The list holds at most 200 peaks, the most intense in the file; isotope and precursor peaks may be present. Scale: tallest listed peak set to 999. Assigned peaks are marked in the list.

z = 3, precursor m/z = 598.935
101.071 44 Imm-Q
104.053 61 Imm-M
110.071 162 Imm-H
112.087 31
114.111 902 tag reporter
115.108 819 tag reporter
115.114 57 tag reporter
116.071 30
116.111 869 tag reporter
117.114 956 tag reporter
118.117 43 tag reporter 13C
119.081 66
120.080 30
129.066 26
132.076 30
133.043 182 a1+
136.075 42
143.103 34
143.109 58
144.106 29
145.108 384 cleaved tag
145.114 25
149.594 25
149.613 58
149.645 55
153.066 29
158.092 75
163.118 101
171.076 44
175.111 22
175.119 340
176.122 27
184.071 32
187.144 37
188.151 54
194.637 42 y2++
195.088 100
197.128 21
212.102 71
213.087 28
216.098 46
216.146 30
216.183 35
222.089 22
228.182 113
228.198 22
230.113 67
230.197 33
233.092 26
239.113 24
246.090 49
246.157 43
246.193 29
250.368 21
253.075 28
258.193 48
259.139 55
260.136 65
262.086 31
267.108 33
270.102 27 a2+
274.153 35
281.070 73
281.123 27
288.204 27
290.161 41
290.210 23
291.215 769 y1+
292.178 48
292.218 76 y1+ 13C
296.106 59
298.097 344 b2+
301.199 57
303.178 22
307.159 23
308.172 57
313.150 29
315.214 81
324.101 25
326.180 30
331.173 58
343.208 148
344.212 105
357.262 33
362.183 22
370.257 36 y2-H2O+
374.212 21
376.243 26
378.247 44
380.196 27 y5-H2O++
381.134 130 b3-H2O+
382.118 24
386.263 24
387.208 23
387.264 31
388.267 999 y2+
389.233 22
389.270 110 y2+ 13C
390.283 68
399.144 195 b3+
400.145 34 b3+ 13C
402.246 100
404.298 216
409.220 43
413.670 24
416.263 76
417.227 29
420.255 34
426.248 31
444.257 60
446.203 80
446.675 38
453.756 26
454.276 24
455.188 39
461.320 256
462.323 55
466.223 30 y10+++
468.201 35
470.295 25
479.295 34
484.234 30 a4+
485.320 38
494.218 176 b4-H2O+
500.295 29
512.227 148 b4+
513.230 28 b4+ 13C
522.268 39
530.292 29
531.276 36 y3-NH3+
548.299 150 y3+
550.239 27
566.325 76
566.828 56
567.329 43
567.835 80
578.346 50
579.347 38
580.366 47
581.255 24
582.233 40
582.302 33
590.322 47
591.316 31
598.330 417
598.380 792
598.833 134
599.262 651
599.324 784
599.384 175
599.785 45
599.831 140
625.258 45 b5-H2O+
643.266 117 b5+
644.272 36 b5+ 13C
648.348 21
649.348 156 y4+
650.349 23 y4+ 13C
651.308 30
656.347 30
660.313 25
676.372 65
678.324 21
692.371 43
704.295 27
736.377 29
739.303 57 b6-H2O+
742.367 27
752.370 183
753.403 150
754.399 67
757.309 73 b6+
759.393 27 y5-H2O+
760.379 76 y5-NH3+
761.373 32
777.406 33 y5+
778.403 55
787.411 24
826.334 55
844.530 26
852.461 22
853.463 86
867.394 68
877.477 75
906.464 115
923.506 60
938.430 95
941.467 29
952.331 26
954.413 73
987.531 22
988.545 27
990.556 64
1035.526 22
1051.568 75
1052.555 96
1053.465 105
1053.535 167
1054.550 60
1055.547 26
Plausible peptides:
#1 C[Carbamidomethyl]HTIMNC[Carbamidomethyl]TQTC[Carbamidomethyl]PK[iTRAQ4plex]	0.99
Modifications: carbamidomethylation on C1, carbamidomethylation on C7, carbamidomethylation on C11 and an iTRAQ 4-plex tag on K13 | Share of listed intensity explained: 44% | Bond coverage: 10 of 12 | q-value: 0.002 | From protein: Succinate dehydrogenase [ubiquinone] iron-sulfur subunit, mitochondrial (Sdhb, Q9CQA3) | Species: Mus musculus | Stretches of unproven order: C1-H2, C7-T8

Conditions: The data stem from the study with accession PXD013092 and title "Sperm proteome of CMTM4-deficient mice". The sample was prepared from Mus musculus. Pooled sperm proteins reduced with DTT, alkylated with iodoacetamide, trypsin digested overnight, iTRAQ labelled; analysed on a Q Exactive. The sample: material: sperm; itraq mix: Cmtm4 knockout and wild type. Digested with trypsin. Acquisition was done on Q Exactive.